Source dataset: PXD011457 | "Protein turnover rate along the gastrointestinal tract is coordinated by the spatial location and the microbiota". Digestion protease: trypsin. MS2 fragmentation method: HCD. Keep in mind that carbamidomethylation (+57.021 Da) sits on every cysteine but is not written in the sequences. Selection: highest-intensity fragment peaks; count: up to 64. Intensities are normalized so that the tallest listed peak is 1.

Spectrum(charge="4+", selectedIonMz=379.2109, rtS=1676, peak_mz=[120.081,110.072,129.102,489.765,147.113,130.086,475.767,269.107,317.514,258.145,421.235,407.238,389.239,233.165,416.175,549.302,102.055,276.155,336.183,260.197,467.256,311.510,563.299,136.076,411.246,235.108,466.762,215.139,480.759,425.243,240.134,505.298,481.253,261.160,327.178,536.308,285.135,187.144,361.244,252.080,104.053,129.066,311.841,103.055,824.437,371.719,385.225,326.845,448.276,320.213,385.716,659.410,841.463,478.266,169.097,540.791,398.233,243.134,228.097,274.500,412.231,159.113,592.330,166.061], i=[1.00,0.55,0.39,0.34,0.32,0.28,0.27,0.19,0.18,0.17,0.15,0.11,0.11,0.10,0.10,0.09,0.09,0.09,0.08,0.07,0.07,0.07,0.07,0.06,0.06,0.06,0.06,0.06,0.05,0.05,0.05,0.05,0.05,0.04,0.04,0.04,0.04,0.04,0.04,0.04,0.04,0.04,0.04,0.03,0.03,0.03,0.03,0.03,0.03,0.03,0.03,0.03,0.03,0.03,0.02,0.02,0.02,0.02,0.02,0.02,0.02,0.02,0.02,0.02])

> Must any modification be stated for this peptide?
No modifications to list.

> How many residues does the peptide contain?
12 residues in total.

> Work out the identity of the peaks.
| m/z | ion |
|---|---|
| 120.081 | immonium F |
| 110.072 | immonium H |
| 129.102 | y1-H2O |
| 489.765 | b8^2 |
| 147.113 | y1 |
| 130.086 | y1-NH3 |
| 258.145 | y2-H2O |
| 421.235 | b7^2 |
| 389.239 | y3 |
| 233.165 | internal-FL-CO |
| 102.055 | a1 |
| 276.155 | y2 |
| 336.183 | b5^2 |
| 563.299 | b9^2 |
| 215.139 | internal-LE-CO |
| 480.759 | b8-H2O^2 |
| 481.253 | b8-NH3^2 |
| 261.160 | internal-FL |
| 327.178 | b5-H2O^2 |
| 536.308 | y4 |
| 285.135 | internal-HF |
| 824.437 | b7-NH3 |
| 326.845 | b8^3 |
| 385.716 | b6^2 |
| 841.463 | b7 |
| 243.134 | internal-LE |
| 412.231 | b7-H2O^2 |

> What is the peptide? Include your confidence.
EQRTRVAHFLEK
Match confidence: confident, 99%